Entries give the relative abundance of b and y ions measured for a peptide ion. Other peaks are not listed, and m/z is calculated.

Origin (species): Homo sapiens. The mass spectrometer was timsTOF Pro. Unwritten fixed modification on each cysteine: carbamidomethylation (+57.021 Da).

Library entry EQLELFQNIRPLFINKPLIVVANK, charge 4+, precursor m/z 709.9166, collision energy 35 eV
258.108	495	b2
261.156	376	y2
332.193	760	y3
371.193	431	b3
427.279	999	y8++
431.261	339	y4
491.326	183	y9++
853.551	422	y8
975.107	641	y17++
981.646	376	y9
1095.688	192	y10
1112.670	101	y19++
1208.772	92	y11

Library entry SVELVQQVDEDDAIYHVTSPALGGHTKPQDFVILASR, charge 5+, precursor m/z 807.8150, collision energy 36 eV
316.150	370	b3
429.234	550	b4
446.272	112	y4
528.303	438	b5
559.356	999	y5
658.425	517	y6
784.420	876	b7
905.502	517	y17++
921.431	449	b16++
954.029	258	y18++
1048.068	741	y20++
1048.579	135	y9
1097.603	415	y21++
1127.558	112	b10

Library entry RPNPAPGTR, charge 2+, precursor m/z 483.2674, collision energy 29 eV
254.161	572	b2
368.204	310	b3
430.241	427	y4
501.278	116	y5
536.294	999	b5
598.331	630	y6
690.368	107	b7
712.374	97	y7
791.416	310	b8
809.426	301	y8

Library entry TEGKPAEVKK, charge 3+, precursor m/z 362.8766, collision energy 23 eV
275.208	757	y2
336.208	999	y6++
374.276	736	y3
400.255	558	y7++
428.766	105	y8++
493.287	494	y9++
503.319	137	y4
513.267	505	b5
574.356	273	y5
584.304	463	b6
671.409	683	y6
713.346	473	b7

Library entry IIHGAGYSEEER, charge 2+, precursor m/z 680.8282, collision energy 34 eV
364.234	999	b3
421.256	378	b4
433.204	378	y3
492.293	378	b5
812.342	540	y6
869.364	297	y7
940.401	702	y8
997.422	770	y9
1134.481	175	y10